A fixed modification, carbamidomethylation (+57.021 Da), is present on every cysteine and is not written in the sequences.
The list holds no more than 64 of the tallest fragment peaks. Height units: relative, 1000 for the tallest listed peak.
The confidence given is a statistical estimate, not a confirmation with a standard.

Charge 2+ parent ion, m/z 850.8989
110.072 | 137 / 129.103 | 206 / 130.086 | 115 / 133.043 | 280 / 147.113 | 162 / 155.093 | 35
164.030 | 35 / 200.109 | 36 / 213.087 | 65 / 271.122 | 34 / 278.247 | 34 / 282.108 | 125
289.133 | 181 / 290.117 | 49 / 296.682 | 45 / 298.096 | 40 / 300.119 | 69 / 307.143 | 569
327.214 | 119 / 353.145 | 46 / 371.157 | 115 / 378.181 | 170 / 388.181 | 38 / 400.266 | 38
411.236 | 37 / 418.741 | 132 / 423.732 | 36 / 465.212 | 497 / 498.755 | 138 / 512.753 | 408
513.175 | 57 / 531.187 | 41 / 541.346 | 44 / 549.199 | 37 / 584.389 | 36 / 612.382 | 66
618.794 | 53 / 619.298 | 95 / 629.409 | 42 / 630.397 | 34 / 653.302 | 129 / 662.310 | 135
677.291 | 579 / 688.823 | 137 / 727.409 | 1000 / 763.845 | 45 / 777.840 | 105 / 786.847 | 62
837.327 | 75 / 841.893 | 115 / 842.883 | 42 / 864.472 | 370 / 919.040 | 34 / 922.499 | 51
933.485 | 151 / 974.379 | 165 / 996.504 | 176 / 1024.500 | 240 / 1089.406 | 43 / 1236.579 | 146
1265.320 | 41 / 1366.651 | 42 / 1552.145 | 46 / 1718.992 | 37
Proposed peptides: {"LGRTIADHCPDSACK": 0.99}
Calculated mass: 1699.7770 Da | Error: +3.7 ppm | Explained intensity: 83% | From protein: Catenin alpha-1 (Ctnna1, P26231) | Location: 759-773 | Neutral mass: 1699.783 Da | Order not fixed by the main ion series: L1-R3, T4-I5, P10-D11
Fragment ions: 110.072 (immonium H) | 129.103 (y1-H2O) | 130.086 (y1-NH3) | 133.043 (immonium C(cam)) | 147.113 (y1) | 213.087 (int. PD) | 282.108 (int. PDS-H2O) | 289.133 (y2-H2O) | 290.117 (y2-NH3) | 298.096 (int. HC) | 300.119 (int. PDS) | 307.143 (y2) | 327.214 (b3) | 371.157 (int. PDSA) | 378.181 (y3) | 411.236 (b4-NH3) | 423.732 (b8-H2O++) | 465.212 (y4) | 512.753 (b9++) | 531.187 (int. PDSAC) | 541.346 (b5) | 584.389 (a6) | 612.382 (b6) | 618.794 (b11++) | 653.302 (b12-H2O++) | 662.310 (b12++) | 677.291 (y6) | 688.823 (b13-H2O++) | 727.409 (b7) | 777.840 (b14++) | 837.327 (y7) | 841.893 (parent-H2O++) | 864.472 (b8) | 974.379 (y8) | 996.504 (a9) | 1024.500 (b9) | 1089.406 (y9) | 1236.579 (b11)

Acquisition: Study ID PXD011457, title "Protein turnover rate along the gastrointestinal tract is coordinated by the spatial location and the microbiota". Source species: Mus musculus. Sample details: fraction: SAX fraction pH 11. Enzymatic digestion was performed using trypsin. Fragmentation used: HCD.